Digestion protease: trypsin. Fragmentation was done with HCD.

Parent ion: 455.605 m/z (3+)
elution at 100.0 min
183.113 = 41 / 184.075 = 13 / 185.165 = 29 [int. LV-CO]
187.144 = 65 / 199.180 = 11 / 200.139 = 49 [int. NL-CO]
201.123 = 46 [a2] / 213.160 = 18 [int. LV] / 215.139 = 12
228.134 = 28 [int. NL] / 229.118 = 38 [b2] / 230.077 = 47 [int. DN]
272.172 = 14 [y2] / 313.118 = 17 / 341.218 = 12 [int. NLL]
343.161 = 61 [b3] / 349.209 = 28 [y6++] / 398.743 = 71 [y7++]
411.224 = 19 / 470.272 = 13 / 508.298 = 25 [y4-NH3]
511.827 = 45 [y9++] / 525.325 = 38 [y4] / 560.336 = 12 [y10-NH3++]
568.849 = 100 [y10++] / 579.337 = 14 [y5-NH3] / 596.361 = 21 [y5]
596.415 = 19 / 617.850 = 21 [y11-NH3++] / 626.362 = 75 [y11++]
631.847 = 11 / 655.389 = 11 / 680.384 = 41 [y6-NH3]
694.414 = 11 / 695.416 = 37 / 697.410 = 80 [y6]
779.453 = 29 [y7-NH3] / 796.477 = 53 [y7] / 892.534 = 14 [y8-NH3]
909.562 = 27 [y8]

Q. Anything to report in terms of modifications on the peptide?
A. No, there is none to report.

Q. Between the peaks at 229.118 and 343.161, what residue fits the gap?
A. Between the peaks lies a gap of 114.043, matching asparagine (N), for which the residue mass is 114.043.

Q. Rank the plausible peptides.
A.
* LDNLLVTAPRPR [99%]

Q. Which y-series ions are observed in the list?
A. y2, y4, y5, y6, y7, y8, y9, y10 and y11.

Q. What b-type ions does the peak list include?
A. b2 and b3.

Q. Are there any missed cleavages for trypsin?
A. No missed cleavages.

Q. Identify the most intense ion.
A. The annotation at m/z 568.849 is y10++, which stands for the last 10 residues (NLLVTAPRPR), charge 2+.